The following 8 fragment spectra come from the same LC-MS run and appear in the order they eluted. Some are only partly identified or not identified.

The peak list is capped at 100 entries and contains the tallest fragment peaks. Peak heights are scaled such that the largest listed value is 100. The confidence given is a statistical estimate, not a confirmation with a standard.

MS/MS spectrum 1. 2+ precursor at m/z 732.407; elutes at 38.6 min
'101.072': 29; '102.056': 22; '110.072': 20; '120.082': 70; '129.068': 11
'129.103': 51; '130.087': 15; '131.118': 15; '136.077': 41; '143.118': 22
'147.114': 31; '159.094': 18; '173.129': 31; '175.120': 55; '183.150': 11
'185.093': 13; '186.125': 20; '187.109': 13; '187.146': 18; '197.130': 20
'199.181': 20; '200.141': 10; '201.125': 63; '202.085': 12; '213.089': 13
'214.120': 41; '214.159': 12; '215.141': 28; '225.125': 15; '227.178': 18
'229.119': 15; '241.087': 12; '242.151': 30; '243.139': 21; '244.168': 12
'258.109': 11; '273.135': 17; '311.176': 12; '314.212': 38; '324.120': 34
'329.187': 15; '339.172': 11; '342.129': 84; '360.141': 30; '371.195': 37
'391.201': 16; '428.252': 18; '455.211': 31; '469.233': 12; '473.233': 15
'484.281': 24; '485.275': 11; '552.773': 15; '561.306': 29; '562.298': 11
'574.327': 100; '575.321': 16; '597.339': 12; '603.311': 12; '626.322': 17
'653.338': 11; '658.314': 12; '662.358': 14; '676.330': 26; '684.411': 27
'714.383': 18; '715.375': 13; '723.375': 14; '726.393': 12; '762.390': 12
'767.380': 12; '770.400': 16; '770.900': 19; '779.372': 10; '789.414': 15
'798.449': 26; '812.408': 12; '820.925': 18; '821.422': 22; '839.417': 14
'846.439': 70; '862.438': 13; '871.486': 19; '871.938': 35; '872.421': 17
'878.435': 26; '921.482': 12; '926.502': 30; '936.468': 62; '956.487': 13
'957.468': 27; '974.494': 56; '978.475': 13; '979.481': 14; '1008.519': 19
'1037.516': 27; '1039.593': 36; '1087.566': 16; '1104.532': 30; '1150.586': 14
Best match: SIIITPGYGLC[Carbamidomethyl]AAK [probable]
Identified fragments: y1-18 = 129.103, y1-17 = 130.087, immonium Y = 136.077, y1 = 147.114, a2 = 173.129, y2-18 = 200.141, b2 = 201.125, b3 = 314.212, y5 = 562.298, y8 = 839.417, y9 = 936.468, y10 = 1037.516, y11 = 1150.586

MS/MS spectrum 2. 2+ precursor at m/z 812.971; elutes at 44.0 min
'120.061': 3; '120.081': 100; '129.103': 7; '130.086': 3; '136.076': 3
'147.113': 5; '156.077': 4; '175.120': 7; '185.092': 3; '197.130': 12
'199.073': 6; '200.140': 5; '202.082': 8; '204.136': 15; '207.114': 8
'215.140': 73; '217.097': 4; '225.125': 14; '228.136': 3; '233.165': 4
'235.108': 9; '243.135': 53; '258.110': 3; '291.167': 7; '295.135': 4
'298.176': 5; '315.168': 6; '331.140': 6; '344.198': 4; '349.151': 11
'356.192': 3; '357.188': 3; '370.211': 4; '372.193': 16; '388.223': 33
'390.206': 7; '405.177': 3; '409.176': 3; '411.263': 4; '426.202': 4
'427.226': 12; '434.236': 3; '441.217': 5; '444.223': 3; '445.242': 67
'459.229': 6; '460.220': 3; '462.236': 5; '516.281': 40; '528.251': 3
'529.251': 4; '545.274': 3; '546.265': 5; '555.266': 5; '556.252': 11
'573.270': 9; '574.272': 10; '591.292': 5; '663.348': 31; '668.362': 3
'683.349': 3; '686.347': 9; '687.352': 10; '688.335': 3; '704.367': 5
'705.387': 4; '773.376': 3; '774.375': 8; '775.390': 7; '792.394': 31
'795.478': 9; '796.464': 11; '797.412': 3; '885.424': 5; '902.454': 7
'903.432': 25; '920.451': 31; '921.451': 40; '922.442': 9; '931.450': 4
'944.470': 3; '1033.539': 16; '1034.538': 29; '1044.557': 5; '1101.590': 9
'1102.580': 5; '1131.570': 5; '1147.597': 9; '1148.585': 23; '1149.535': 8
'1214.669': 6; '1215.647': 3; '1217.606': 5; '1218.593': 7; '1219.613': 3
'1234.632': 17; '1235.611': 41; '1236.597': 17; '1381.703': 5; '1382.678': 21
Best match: unknown

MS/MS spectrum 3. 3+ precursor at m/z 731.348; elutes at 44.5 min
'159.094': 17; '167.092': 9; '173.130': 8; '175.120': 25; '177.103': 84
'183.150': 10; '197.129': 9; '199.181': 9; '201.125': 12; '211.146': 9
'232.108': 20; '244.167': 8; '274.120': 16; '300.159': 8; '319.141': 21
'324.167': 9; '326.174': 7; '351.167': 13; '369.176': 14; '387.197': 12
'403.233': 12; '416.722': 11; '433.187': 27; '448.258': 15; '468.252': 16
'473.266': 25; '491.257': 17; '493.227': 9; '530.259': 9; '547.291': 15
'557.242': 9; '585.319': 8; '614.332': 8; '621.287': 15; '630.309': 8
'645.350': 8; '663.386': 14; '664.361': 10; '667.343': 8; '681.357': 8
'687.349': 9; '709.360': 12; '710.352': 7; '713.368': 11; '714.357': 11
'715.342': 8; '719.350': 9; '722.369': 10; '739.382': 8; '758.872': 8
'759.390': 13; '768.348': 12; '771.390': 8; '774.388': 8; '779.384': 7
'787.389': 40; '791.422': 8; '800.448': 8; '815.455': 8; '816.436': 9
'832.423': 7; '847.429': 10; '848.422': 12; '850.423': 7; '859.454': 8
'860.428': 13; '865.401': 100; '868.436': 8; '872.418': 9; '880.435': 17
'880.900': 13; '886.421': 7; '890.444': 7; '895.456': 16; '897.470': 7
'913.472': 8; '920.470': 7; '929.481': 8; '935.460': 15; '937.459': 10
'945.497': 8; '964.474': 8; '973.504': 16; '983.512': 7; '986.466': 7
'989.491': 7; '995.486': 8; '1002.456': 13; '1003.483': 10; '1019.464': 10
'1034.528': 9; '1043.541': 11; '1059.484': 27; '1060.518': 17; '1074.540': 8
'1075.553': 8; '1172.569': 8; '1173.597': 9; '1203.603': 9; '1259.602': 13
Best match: unassigned

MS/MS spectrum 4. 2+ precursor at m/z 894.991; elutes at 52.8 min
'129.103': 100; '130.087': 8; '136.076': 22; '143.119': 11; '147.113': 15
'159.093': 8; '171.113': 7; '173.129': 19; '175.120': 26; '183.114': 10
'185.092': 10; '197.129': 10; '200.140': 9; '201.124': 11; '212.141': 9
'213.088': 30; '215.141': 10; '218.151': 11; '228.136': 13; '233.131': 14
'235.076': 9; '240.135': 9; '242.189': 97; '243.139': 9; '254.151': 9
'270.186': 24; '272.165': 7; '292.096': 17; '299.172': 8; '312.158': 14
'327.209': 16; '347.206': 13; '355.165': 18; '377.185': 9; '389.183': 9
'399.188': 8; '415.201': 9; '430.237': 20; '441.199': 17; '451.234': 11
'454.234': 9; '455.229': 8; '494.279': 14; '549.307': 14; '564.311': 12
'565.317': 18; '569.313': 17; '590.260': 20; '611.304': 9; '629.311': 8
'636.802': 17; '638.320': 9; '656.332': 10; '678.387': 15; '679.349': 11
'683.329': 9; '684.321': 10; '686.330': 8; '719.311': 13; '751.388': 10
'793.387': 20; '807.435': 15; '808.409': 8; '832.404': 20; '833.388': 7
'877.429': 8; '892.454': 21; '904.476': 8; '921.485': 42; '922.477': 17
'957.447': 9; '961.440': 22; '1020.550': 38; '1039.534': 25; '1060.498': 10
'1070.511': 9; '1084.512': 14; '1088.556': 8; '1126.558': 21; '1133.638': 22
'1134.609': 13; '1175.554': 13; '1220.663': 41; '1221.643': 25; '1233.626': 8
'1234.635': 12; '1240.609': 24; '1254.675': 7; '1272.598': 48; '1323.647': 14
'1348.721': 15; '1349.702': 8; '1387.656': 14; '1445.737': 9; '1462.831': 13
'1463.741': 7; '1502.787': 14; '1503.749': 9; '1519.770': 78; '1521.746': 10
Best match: [Carbamidomethyl]-VIGNQSLVNELAFTAR [likely]
Identified fragments: a1 = 129.103, y1 = 175.120, a2 = 242.189, b2 = 270.186, b3 = 327.209, y3 = 347.206, y4 = 494.279, y5 = 565.317, b5 = 569.313, b6-18 = 638.320, b6 = 656.332, y6 = 678.387, y14-18(2+) = 751.388, y7 = 807.435, y8-17 = 904.476, y8 = 921.485, y9 = 1020.550, y10 = 1133.638, y11 = 1220.663, y12 = 1348.721, y13-17 = 1445.737, y14-17 = 1502.787, y14 = 1519.770

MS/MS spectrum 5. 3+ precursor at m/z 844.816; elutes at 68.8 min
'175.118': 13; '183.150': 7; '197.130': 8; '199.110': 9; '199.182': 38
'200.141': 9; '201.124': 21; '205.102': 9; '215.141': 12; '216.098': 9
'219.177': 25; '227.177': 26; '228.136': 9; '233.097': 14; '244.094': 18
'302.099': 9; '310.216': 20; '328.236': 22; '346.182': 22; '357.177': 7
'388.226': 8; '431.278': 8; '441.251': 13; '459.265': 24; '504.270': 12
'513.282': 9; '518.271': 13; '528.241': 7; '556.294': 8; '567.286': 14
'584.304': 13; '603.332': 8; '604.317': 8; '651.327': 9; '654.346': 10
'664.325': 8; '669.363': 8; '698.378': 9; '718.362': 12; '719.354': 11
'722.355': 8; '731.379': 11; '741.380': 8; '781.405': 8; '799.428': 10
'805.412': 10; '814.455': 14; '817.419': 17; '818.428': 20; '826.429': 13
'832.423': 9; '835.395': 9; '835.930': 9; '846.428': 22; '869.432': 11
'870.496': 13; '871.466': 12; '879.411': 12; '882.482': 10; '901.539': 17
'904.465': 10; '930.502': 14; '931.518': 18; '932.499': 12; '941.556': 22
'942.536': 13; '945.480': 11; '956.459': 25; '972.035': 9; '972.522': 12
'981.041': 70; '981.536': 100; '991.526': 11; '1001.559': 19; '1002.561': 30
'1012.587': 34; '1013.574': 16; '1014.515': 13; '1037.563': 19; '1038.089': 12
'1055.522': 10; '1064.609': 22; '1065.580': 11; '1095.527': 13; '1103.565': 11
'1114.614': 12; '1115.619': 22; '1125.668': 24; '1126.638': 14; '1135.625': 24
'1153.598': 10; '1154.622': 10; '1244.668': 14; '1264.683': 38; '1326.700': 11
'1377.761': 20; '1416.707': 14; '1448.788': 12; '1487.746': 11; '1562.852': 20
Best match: IITMLPTSINAIEAYSGANGILK[Methyl]K [unlikely]
Identified fragments: a2 = 199.182, SGA internal = 216.098, b2 = 227.177, b3-18 = 310.216, b4-18 = 441.251, b4 = 459.265, PTSINA internal = 584.304, y9 = 901.539, y18(2+) = 932.499, y19-18(2+) = 972.035, y19-17(2+) = 972.522, y19(2+) = 981.041, y19(2+) iso1 = 981.536, y20(2+) = 1037.563, y10 = 1064.609, y11 = 1135.625, y22(2+) = 1153.598, y12 = 1264.683, y13 = 1377.761, y14 = 1448.788, y15 = 1562.852

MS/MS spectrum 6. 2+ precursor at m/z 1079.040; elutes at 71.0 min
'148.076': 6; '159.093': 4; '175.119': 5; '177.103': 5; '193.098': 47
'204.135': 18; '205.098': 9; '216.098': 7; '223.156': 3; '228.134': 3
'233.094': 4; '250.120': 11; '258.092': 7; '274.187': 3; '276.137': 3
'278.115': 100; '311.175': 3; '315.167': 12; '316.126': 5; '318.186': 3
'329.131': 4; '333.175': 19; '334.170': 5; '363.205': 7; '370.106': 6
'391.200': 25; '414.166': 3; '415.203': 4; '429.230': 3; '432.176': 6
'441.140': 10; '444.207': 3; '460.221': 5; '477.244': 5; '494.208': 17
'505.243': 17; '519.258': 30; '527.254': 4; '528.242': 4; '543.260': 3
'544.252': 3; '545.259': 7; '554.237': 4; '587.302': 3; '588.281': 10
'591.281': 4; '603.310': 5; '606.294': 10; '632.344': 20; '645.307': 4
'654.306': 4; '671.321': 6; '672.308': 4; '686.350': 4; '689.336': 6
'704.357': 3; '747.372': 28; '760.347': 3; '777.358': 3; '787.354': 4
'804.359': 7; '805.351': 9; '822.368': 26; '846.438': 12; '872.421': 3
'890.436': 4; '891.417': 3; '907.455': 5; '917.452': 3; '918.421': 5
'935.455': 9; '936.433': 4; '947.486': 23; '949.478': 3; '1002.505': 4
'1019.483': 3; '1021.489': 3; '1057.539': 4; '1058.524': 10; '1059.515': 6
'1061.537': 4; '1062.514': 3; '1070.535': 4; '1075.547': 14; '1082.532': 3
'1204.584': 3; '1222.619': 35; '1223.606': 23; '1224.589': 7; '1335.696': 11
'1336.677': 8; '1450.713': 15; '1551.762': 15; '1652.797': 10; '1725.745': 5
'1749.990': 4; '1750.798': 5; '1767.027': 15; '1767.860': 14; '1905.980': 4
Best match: [Carbamidomethyl]-YGINTTDIFQTVDLWEGK [likely]
Identified fragments: immonium W = 159.093, a1 = 193.098, y2 = 204.135, NT internal = 216.098, IN internal = 228.134, a2 = 250.120, FQ internal = 276.137, b2 = 278.115, y3-18 = 315.167, y3 = 333.175, a3 = 363.205, b3 = 391.200, DLW internal = 415.203, NTTD internal = 432.176, b4 = 505.243, y4 = 519.258, b5-18 = 588.281, b5 = 606.294, y5 = 632.344, b6-18 = 689.336, y6 = 747.372, b7-18 = 804.359, b7-17 = 805.351, b7 = 822.368, y7 = 846.438, a8 = 907.455, b8-18 = 917.452, b8-17 = 918.421, b8 = 935.455, y8 = 947.486, y9-18 = 1057.539, y9-17 = 1058.524, y9 = 1075.547, b9 = 1082.532, y10 = 1222.619, y11 = 1335.696, y12 = 1450.713, y13 = 1551.762

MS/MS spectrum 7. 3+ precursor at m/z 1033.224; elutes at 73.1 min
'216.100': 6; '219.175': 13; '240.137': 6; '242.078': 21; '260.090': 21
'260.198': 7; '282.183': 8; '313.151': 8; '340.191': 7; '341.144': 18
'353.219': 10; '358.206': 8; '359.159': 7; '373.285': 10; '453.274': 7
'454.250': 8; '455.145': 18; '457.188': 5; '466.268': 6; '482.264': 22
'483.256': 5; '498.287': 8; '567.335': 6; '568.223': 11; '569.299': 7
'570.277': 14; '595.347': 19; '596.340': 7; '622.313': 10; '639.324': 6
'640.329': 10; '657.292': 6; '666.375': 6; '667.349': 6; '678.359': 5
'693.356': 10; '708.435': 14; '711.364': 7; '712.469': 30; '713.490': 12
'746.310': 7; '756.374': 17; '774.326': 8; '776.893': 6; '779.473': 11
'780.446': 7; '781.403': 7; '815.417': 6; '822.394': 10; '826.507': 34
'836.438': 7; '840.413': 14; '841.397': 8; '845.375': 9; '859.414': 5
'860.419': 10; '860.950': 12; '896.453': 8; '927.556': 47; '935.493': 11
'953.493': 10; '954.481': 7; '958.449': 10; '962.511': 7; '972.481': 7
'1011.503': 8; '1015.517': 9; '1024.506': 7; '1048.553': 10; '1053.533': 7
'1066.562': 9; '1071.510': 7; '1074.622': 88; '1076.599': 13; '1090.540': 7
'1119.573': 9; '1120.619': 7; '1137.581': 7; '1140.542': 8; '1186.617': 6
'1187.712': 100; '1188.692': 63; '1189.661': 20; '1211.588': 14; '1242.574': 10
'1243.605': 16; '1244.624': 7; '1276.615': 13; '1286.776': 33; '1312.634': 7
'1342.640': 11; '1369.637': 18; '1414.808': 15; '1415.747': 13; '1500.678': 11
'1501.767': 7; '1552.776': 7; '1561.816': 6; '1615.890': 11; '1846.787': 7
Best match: no reliable match

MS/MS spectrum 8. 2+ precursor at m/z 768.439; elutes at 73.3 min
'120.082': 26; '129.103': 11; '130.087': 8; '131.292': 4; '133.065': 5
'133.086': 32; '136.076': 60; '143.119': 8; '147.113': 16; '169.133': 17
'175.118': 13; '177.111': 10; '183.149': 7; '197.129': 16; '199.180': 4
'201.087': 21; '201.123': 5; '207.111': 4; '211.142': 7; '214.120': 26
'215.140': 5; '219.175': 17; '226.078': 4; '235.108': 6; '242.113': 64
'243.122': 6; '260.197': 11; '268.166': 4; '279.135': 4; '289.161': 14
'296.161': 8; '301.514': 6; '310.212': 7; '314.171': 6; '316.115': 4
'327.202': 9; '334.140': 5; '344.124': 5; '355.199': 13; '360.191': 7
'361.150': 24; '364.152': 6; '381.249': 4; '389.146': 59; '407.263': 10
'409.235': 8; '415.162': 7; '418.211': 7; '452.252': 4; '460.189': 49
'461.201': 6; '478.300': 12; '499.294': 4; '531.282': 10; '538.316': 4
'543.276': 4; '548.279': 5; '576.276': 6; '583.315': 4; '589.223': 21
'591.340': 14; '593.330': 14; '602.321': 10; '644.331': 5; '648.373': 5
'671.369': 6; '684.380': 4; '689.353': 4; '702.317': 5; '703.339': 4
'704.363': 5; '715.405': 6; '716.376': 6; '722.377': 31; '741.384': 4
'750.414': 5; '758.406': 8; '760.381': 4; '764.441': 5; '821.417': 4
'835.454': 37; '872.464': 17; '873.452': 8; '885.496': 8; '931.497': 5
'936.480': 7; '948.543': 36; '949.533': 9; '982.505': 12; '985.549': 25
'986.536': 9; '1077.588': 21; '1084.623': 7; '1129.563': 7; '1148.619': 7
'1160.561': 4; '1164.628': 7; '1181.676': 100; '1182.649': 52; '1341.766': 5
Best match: [Formyl]-NVLPVLNNLLENR [probable]
Identified fragments: y1 = 175.118, a2 = 214.120, b2 = 242.113, y2 = 289.161, VLP internal = 310.212, a3 = 327.202, b3 = 355.199, y3 = 418.211, b4 = 452.252, y4 = 531.282, y10(2+) = 591.340, y6-17 = 741.384, y6 = 758.406, y7 = 872.464, y8 = 985.549, y9 = 1084.623, y10-17 = 1164.628, y10 = 1181.676

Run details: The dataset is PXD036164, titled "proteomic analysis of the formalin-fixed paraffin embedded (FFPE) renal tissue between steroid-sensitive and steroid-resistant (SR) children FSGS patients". Species: Homo sapiens. Peptides were generated by digestion with trypsin. The measurements used Q Exactive HF as the mass spectrometer and HCD for fragmentation.